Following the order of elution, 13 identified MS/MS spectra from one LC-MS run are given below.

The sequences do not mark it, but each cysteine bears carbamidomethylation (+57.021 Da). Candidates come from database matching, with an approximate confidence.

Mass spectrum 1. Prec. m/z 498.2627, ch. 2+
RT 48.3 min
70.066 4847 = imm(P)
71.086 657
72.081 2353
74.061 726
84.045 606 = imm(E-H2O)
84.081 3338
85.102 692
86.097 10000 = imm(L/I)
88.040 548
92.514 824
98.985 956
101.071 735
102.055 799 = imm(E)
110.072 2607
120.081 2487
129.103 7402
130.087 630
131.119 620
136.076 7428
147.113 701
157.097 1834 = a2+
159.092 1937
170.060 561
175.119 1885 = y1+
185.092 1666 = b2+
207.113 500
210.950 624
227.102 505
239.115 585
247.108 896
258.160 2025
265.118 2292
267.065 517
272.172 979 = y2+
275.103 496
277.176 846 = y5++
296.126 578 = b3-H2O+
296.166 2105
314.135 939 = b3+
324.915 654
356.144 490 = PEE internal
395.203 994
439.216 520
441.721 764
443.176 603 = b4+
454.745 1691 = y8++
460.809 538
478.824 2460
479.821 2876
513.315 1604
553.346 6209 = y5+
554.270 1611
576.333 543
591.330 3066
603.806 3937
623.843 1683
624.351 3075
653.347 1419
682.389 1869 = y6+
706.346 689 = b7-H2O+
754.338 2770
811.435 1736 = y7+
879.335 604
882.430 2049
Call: SPEEPAIPR
P(correct): 99%
Modifications: none
Protein: Putative receptor mediating netrin-dependent axon guidance (A0A4D5RYG1)

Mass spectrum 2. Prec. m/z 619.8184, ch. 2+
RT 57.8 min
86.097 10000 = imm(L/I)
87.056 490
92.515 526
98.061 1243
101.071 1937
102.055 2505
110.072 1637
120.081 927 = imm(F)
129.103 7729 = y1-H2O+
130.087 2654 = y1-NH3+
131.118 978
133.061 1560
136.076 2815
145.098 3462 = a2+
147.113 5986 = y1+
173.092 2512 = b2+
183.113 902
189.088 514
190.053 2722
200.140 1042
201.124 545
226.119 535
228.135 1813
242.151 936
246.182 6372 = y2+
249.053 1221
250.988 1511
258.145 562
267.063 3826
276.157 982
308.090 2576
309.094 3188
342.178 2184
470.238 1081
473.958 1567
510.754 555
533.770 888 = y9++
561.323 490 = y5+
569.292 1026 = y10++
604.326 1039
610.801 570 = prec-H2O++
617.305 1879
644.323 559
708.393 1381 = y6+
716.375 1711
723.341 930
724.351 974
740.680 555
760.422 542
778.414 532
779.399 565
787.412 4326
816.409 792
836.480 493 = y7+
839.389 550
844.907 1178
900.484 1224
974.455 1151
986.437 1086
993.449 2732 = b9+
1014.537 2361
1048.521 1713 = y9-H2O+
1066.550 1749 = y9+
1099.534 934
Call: TADDKFSLDVK
P(correct): 99%
Modifications: none
Protein: Hemelipoglycoprotein, putative (IscW_ISCW012423, B7QGE2)

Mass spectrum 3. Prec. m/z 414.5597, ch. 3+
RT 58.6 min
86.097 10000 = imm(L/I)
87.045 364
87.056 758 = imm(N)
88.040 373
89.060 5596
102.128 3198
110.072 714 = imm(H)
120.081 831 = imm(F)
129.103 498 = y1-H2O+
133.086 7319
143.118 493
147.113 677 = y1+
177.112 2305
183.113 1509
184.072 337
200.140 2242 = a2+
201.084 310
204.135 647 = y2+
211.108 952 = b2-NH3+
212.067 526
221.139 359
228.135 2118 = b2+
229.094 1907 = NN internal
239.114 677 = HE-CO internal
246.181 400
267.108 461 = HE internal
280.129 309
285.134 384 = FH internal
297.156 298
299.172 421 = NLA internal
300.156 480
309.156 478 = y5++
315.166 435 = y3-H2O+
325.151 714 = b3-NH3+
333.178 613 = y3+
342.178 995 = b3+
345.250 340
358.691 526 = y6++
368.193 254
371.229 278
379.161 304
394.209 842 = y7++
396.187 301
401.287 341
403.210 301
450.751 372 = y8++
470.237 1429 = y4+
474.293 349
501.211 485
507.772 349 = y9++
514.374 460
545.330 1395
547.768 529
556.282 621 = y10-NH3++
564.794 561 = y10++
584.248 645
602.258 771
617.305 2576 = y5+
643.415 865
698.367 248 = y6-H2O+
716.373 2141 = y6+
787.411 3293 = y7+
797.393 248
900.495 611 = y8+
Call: LNNLAVFHEGK
P(correct): 99%
Modifications: none

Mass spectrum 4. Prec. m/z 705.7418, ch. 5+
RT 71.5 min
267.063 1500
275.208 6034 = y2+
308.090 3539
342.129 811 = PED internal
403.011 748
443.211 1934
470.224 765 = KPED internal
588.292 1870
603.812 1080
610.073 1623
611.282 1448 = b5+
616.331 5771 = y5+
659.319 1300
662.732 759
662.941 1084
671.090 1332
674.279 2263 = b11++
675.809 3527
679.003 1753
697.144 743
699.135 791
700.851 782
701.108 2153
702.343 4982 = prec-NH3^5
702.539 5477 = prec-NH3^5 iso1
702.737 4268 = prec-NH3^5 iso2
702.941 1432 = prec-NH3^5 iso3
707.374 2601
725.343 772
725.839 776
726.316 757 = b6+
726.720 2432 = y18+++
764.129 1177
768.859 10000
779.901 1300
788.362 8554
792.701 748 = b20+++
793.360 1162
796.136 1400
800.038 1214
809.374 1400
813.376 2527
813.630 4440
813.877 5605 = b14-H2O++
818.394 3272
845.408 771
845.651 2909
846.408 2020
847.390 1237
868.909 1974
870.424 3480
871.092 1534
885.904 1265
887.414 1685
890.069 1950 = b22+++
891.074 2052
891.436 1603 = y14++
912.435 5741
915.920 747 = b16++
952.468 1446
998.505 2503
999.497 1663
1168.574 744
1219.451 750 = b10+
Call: TDKEHDEGFCKPSIVSHFFNYEIKPEDKK
P(correct): 90%
Modifications: only the fixed ones
Protein: Putative vitellogenin-2 (A0A4D5RG15)
Probable second peptide in the scan: KLCEQEPLSTVSVFNDEEKHEFR, charge 4, m/z 706.09; its peaks: 588.292 is y4+; 659.319 is b5+; 788.362 is b6+; 998.505 is b8+

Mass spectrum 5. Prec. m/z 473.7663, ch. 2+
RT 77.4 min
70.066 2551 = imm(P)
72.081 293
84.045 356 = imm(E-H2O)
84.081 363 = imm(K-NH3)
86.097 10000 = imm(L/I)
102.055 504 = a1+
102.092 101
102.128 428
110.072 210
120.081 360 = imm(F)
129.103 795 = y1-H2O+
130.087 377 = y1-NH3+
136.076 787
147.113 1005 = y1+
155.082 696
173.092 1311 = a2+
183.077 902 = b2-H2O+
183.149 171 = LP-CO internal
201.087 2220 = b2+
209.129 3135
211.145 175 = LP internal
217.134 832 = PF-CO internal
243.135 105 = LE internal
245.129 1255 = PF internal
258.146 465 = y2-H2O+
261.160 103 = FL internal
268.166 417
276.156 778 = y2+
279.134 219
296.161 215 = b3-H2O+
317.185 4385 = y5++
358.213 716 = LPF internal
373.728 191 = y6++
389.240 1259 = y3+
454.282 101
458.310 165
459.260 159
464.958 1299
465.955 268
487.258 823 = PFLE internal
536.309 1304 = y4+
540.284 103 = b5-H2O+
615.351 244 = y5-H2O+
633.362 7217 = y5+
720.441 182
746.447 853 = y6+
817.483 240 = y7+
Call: EALPFLEK
P(correct): 99%
Modifications: none

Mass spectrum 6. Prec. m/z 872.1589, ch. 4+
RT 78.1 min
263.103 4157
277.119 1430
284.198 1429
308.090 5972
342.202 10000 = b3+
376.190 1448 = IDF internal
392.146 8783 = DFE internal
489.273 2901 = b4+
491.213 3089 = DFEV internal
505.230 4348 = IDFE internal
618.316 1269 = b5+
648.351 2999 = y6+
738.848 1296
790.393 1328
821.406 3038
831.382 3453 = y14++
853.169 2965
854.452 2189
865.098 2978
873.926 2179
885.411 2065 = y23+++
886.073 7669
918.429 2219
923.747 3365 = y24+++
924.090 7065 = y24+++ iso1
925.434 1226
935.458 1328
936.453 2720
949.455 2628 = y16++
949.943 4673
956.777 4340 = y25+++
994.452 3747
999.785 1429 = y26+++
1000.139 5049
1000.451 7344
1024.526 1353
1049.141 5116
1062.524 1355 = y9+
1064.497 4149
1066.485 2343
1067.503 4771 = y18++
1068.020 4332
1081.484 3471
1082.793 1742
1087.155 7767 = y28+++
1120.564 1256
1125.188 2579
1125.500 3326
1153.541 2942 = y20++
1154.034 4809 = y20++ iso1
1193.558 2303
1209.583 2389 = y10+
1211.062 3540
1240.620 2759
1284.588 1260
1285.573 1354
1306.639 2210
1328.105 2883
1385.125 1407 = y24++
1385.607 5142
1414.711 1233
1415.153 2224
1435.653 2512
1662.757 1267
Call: IIDFEVDSFNGDHVHVGEHEFNYHSTEALK
P(correct): 90%
Modifications: none

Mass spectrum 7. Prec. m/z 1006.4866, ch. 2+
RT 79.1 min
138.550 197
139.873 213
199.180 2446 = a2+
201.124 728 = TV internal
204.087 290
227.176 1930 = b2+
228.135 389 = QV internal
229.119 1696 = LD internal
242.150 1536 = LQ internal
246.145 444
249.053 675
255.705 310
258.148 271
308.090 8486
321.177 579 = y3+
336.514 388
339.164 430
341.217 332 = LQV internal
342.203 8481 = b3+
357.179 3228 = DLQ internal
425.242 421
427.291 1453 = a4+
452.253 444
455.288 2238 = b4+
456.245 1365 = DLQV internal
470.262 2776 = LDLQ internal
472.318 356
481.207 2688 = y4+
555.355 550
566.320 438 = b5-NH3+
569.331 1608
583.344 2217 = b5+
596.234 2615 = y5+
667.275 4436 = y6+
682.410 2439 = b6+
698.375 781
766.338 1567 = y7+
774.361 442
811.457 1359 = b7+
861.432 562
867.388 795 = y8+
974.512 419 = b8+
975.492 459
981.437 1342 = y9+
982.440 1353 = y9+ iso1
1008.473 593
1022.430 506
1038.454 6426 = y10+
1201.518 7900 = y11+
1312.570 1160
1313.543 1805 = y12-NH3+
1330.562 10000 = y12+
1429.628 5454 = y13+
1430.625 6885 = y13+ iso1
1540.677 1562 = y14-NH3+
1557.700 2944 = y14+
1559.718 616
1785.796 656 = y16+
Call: LLDLQVEYGNTVADCSSK
P(correct): 99%
Modifications: only the fixed ones

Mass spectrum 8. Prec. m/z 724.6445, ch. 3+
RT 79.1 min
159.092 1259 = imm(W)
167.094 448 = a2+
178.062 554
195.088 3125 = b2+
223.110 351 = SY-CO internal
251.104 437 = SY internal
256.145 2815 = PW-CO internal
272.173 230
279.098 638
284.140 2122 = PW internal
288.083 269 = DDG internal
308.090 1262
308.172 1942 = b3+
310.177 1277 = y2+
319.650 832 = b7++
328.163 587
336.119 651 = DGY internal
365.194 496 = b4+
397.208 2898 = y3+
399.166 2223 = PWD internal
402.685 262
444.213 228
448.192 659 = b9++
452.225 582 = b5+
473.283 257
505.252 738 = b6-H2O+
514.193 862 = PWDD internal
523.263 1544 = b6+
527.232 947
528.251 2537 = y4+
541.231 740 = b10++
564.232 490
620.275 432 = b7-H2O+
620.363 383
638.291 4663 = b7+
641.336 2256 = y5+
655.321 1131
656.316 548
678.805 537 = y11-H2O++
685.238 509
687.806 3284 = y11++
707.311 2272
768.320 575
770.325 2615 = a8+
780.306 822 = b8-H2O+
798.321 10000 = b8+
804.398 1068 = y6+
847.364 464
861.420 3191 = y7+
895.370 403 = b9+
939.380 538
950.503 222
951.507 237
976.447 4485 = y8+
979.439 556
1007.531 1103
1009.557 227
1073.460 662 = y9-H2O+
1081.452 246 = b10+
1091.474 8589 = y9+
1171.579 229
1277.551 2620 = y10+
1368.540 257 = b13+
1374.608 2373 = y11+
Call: GHIGSADCPWDDGYLMSYK
P(correct): 99%
Modifications: only the fixed ones

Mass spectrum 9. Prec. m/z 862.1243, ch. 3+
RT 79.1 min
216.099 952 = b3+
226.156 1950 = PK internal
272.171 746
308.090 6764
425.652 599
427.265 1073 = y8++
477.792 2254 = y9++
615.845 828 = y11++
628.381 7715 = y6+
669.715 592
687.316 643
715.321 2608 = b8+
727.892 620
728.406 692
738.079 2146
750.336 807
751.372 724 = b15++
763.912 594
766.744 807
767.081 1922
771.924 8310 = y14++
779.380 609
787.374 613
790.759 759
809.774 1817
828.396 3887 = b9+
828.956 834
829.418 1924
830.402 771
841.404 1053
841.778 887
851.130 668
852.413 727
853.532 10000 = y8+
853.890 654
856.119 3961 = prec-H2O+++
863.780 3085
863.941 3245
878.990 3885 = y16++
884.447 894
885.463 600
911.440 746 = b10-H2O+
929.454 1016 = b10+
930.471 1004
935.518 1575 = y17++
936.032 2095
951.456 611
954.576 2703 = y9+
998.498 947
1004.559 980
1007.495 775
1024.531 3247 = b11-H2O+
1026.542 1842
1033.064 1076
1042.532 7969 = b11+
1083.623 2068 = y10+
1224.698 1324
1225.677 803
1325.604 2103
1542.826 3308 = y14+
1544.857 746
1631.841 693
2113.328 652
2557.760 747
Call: SAGASFGHITIPTNFETPKPVTVGR
P(correct): 90%
Modifications: none
Protein: Protein to be involved in spindle matrix formation (A0A4D5RP77)

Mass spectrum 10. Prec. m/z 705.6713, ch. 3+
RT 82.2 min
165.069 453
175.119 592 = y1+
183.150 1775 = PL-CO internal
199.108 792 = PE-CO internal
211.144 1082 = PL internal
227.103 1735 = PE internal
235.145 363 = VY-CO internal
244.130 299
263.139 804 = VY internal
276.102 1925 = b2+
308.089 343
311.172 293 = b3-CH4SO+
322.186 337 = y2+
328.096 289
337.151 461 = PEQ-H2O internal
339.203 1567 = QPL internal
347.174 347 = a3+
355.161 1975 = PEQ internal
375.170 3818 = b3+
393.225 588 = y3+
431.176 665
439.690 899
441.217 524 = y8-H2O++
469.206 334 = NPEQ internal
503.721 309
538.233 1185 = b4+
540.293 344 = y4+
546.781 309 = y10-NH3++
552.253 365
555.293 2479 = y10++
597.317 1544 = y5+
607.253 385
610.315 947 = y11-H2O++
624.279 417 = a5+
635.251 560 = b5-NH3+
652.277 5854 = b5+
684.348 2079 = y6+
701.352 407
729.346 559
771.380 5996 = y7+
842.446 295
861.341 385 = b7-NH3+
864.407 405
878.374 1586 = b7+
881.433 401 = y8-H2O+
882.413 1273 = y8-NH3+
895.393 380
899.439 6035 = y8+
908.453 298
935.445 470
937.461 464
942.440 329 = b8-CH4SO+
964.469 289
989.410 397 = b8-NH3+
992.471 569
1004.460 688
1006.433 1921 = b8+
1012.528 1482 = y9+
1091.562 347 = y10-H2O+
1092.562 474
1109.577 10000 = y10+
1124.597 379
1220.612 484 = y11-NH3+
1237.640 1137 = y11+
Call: M[+15.9949]QVYNPEQPLQSSGFAFR
P(correct): 99%
Modifications: oxidation on M1

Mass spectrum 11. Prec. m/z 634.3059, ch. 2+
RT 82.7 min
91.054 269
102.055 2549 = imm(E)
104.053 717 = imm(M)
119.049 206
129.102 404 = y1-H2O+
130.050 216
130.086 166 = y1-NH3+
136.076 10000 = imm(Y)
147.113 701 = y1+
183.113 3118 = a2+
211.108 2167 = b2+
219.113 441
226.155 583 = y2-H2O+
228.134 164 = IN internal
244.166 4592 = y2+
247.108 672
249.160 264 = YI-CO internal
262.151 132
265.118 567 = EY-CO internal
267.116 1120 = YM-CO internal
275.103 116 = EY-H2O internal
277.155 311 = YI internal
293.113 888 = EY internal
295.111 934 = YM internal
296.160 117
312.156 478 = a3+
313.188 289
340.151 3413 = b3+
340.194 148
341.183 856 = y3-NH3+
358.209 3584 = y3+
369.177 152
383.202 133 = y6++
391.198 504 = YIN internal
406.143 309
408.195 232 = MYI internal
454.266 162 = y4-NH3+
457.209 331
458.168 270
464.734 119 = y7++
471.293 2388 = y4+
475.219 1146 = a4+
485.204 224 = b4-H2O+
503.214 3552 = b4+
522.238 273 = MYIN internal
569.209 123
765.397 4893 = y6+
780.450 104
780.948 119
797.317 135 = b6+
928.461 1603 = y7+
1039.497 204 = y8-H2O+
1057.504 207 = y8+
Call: [-17.0265]-QVEYMYINPK
P(correct): 99%
Modifications: cyclisation to pyroglutamate on the N-terminus

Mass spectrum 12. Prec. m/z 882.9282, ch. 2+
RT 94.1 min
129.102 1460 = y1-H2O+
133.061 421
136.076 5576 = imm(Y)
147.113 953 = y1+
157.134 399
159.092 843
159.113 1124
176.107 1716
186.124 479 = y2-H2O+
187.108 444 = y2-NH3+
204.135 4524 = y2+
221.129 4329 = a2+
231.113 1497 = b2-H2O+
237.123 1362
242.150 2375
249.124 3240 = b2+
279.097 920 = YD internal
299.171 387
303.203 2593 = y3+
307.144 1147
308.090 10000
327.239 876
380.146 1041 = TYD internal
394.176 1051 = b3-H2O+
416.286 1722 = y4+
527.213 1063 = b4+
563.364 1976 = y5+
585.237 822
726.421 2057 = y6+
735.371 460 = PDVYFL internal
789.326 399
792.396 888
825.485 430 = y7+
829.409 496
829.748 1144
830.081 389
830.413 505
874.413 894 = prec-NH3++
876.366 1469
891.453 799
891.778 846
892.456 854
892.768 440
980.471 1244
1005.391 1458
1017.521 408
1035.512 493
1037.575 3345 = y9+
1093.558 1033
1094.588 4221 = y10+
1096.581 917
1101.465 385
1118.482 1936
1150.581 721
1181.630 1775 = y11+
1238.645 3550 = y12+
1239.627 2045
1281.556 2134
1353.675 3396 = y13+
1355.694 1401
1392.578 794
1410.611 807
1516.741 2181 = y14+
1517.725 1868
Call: FTYDGSGPDVYFLVGK
P(correct): 99%
Modifications: none
Protein: DM13 domain-containing protein (8030398, B7PRR8)

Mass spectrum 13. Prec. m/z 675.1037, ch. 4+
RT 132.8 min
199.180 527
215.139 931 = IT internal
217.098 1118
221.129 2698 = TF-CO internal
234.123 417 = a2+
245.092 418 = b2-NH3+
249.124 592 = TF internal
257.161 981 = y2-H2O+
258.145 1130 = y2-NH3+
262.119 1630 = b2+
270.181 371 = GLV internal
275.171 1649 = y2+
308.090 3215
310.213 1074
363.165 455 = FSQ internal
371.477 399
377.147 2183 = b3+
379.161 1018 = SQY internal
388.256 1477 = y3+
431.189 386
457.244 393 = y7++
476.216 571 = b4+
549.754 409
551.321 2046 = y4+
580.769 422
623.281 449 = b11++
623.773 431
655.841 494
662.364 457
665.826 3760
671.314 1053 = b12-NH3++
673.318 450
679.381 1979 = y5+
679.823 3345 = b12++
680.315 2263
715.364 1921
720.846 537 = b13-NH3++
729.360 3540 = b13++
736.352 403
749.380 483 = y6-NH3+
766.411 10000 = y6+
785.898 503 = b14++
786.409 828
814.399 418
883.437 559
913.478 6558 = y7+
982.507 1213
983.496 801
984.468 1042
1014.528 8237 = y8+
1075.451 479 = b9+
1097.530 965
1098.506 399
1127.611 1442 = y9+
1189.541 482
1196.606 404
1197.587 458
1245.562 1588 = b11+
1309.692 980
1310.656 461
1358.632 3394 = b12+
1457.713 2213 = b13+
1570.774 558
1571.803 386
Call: FNDVGEEHFIGLVLITFSQYLQK
P(correct): 99%
Modifications: none

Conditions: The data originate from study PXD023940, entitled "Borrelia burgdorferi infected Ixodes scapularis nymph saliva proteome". Experimental condition: organism: Ixodes scapularis; material: saliva. The peptides result from digestion with trypsin. Instrument: Q Exactive.